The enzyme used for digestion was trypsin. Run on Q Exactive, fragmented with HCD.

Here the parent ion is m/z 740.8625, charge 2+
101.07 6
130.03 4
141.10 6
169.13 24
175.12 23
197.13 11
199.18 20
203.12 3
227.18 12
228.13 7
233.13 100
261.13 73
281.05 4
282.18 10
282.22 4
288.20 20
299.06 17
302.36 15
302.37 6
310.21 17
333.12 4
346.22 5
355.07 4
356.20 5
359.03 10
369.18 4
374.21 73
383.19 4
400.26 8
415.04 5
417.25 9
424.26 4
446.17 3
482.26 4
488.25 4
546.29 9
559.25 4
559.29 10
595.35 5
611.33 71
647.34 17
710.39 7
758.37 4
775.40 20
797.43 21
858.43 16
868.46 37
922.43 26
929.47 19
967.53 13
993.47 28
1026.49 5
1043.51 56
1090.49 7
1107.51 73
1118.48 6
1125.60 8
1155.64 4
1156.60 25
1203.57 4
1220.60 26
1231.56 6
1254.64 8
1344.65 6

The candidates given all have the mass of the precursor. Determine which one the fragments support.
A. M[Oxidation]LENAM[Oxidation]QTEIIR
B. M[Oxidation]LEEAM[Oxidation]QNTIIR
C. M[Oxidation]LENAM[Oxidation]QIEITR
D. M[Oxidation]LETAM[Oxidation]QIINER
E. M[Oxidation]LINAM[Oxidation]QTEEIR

E, M[Oxidation]LINAM[Oxidation]QTEEIR. Compare the matched b and y ions: 5 for A, 5 for B, 4 for C, 4 for D and 14 for E.

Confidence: near certain
Peak annotations: y1 = 175.12, y2 = 288.20, y3 = 417.25, y4 = 546.29, y5 = 647.34, y6 = 775.40, y7 = 922.43, y8 = 993.47, y9 = 1107.51, y10 = 1220.60, b2 = 261.13, b3 = 374.21, b4 = 488.25, b5 = 559.29, y6-NH3 = 758.37, y7-CH4SO = 858.43, y8-CH4SO = 929.47, y9-CH4SO = 1043.51, y9-NH3 = 1090.49, y10-CH4SO = 1156.60, y10-NH3 = 1203.57, b2-CH4SO = 197.13, b3-CH4SO = 310.21, b3-H2O = 356.20, b4-CH4SO = 424.26, a2 = 233.13, a3 = 346.22, int(IN) = 228.13, int(NAM[Oxidation]) = 333.12, immonium Q = 101.07
Likely interfering peptide: LIEGTVASVPPQGGR [z=2] - b2 = 227.18, y6 = 611.33, y7 = 710.39, y8 = 797.43, y9 = 868.46, y10 = 967.53, y12 = 1125.60, y13 = 1254.64